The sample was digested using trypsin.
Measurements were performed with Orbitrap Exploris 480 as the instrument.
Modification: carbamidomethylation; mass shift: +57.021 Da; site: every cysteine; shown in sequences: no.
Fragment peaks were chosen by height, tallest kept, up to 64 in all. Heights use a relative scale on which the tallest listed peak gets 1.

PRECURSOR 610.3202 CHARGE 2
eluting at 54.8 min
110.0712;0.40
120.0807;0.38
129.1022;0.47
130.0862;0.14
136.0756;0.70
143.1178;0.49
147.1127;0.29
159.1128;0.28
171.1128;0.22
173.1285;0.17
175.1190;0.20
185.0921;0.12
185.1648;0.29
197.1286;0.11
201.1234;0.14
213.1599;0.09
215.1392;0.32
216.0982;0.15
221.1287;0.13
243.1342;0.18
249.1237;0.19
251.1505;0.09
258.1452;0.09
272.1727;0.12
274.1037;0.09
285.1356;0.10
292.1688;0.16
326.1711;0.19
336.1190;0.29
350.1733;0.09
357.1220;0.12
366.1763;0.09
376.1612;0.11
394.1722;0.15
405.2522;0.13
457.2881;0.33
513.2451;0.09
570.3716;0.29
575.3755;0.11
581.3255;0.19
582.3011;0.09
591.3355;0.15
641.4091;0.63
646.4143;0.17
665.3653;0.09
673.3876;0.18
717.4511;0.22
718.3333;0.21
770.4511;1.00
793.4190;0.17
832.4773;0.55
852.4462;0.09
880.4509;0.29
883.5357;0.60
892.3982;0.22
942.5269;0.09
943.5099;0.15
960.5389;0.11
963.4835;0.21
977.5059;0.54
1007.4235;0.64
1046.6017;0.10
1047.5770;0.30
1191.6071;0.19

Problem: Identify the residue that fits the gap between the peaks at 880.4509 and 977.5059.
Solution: Subtraction gives 97.0550, which matches the residue mass of proline (P) (97.0528).

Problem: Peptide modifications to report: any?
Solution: No modification to report.

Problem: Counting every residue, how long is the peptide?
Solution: Its length is 10 residues.

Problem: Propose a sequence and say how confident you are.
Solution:
1. EIPSQIDVYR, high

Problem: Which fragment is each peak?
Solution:
175.12 y1
665.37 y5
793.42 y6
880.45 y7
977.51 y8
243.13 b2
215.14 a2
136.08 immonium Y

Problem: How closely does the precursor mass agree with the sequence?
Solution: The calculated m/z is 610.3195, so the error is +1.1 ppm.